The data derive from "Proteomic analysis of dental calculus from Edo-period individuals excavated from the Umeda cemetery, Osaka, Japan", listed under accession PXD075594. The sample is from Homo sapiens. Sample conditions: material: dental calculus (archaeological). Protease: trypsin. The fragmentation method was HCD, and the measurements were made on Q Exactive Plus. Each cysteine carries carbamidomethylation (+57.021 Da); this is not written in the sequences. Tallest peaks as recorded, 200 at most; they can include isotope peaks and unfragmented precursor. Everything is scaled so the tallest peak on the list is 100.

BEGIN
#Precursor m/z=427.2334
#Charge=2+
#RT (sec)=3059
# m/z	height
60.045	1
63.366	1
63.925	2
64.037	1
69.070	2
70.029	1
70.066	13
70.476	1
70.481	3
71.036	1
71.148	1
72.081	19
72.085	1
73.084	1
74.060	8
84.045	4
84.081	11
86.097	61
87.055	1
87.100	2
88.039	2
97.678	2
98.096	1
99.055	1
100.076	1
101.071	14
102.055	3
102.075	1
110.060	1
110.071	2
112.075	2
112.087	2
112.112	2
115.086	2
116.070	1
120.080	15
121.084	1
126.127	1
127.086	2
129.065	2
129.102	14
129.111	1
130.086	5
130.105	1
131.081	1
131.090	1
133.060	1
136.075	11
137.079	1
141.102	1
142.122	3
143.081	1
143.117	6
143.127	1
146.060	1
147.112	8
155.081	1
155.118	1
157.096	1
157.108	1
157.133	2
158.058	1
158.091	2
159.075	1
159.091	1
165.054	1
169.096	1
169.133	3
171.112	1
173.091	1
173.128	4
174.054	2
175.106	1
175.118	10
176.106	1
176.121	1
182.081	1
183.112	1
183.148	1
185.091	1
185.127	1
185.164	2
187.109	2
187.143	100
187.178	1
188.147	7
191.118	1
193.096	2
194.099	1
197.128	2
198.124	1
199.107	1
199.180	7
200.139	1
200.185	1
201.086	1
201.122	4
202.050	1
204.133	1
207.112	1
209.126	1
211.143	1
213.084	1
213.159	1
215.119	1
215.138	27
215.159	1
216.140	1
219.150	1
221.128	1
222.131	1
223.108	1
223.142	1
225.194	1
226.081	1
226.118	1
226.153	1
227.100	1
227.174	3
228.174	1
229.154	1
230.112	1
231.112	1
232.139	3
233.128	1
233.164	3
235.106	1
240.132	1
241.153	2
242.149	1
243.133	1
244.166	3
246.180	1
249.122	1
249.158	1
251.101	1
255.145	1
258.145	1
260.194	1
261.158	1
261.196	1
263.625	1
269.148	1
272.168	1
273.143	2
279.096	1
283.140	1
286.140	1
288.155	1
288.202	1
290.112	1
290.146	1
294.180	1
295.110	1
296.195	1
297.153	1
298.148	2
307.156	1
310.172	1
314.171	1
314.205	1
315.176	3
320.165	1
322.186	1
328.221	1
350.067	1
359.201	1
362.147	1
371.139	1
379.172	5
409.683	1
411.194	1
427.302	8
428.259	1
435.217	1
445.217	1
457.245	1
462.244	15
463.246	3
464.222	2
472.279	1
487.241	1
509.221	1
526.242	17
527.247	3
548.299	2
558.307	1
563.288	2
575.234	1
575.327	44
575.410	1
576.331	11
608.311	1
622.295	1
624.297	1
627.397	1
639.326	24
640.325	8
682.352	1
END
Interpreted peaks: 175.118: y_1; 232.139: y_2; 379.172: y_3; 526.242: y_4; 263.625: y_4^2; 639.326: y_5; 320.165: y_5^2; 215.138: b_2; 328.221: b_3; 157.108: y_1-18; 158.091: y_1-17; 315.176: y_3-64; 362.147: y_3-17; 462.244: y_4-64; 575.327: y_5-64; 622.295: y_5-17; 197.128: b_2-18; 74.060: a_1; 187.143: a_2; 199.180: int II-28; 227.174: int II; 233.164: int IF-28; 261.158: int IF; 295.110: int FM[Oxidation]; 86.097: imm L/I; 112.087: imm R-17; 120.080: imm F; 129.111: imm R; 87.100: imm L/I isotope; 121.084: imm F isotope; 176.121: y_1 isotope; 188.147: a_2 isotope; 200.185: int II-28 isotope; 216.140: b_2 isotope; 463.246: y_4-64 isotope; 527.247: y_4 isotope; 576.331: y_5-64 isotope; 640.325: y_5 isotope
Candidate: TIIFM[Oxidation]GR [0.95]
Chemical formula: C38H64N10O10S; Precursor error: -0.6 ppm; Measured neutral mass: 852.452 Da; Order not fixed by the main ion series: T1-I2